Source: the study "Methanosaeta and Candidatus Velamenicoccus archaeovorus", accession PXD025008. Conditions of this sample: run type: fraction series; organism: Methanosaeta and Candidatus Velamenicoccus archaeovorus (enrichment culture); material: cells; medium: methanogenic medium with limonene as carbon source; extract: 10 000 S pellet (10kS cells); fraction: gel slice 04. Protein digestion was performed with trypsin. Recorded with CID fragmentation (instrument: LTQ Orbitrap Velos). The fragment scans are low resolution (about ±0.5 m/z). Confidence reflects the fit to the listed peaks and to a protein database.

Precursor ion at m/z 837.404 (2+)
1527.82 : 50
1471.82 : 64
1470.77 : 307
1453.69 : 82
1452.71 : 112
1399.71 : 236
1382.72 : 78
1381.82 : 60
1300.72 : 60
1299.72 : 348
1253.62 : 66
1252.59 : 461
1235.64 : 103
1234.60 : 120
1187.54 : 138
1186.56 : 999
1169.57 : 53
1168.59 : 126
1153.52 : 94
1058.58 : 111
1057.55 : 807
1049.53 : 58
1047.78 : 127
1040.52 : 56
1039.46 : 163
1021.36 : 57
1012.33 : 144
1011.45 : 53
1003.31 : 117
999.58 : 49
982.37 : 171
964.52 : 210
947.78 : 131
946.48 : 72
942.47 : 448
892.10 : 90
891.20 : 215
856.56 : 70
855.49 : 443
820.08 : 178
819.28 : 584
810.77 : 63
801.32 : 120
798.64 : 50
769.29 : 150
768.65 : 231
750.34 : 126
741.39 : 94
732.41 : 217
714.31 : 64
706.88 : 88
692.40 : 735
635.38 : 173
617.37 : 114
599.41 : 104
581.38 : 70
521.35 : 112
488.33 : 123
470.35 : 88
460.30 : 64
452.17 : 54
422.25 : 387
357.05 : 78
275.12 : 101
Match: SSSLLEDSYGNVFAGK (99%)
Formula: C73H112N18O27
Monoisotopic mass: 1672.7944 Da
Bonds covered: 14 of 15
Order not shown by the fragments: none
Annotation: 275.12 y_3, 357.05 b_4-H2O, 422.25 y_4, 460.30 a_5, 470.35 b_5-H2O, 488.33 b_5, 521.35 y_5, 599.41 b_6-H2O, 617.37 b_6, 635.38 y_6, 692.40 y_7, 706.88 y_13(2+), 714.31 b_7-H2O, 732.41 b_7, 741.39 y_14-H2O(2+), 750.34 y_14(2+), 801.32 b_8-H2O, 819.28 b_8, 855.49 y_8, 856.56 y_8 M+1, 942.47 y_9, 964.52 b_9-H2O, 982.37 b_9, 1011.45 a_10, 1021.36 b_10-H2O, 1039.46 b_10, 1057.55 y_10, 1058.58 y_10 M+1, 1153.52 b_11, 1168.59 y_11-H2O, 1186.56 y_11, 1187.54 y_11 M+1, 1234.60 b_12-H2O, 1235.64 b_12-H2O M+1, 1252.59 b_12, 1253.62 b_12 M+1, 1299.72 y_12, 1300.72 y_12 M+1, 1382.72 b_13-NH3, 1399.71 b_13, 1452.71 b_14-H2O, 1470.77 b_14, 1471.82 b_14 M+1, 1527.82 b_15